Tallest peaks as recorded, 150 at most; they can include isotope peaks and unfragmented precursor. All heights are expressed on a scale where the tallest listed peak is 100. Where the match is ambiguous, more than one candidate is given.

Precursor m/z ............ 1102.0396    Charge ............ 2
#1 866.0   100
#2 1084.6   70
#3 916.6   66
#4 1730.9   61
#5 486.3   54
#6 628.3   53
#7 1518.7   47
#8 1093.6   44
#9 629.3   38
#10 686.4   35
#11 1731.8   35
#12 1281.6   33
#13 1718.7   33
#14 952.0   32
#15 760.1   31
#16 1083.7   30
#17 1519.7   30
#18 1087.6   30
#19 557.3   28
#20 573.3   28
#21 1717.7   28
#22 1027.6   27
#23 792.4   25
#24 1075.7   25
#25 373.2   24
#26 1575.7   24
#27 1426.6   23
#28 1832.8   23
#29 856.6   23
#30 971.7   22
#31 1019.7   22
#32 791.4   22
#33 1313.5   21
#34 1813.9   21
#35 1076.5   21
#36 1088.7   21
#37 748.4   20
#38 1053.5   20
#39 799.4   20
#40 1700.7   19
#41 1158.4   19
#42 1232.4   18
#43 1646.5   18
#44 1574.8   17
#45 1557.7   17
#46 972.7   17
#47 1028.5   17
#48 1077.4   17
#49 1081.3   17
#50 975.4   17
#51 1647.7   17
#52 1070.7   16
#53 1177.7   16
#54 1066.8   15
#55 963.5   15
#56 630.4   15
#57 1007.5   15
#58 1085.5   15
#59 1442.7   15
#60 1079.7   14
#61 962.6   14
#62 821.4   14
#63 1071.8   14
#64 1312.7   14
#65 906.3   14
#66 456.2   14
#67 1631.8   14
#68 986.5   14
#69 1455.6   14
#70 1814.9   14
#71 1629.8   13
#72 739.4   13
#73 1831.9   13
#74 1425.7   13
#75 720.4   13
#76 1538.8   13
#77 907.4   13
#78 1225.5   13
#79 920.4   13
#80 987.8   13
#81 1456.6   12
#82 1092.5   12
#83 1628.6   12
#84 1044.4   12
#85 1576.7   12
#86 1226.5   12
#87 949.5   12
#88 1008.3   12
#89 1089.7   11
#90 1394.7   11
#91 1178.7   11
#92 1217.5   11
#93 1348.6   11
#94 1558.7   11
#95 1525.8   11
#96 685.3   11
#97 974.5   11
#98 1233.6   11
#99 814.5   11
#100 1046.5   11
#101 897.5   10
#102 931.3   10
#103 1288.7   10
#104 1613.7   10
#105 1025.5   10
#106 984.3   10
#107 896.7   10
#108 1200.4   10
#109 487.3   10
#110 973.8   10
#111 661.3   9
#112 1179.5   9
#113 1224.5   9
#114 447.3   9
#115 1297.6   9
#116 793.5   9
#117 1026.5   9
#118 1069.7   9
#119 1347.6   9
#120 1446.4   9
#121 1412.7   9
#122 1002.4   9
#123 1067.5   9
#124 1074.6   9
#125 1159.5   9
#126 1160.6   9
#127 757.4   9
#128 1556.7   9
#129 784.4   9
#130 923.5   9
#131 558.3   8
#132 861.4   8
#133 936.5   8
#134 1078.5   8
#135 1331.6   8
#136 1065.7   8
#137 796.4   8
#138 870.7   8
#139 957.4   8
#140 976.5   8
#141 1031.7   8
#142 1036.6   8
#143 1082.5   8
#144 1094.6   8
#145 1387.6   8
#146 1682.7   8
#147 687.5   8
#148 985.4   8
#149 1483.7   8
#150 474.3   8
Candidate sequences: {"DIIQEYSNFGSQTYAPLTR": 0.90}
Modified residues: none; Elemental formula: C98H147N25O33; Precursor mass error: +2.4 ppm; Explained intensity: 13%; Precursor neutral mass: 2202.065 Da
Ion assignments: y4 486.3, y4 isotope 487.3, y5 557.3, y5 isotope 558.3, y6 720.4, y7 or a7 821.4, y8 949.5, b8 963.5, y9 1036.6, y10 1093.6, y10 isotope 1094.6, b13 1483.7, b14-H2O 1628.6, b14-NH3 1629.8, b15-NH3 1700.7, b15 1717.7, b15 isotope 1718.7

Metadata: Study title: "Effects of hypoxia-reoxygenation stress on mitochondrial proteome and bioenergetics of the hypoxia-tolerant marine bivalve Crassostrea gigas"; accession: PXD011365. Species of origin: Magallana gigas. Recorded for this sample: material: gill mitochondria; extract: phosphoprotein-enriched mitochondrial proteins. For digestion, trypsin was used. Expect fragment mass errors of up to 0.5 m/z.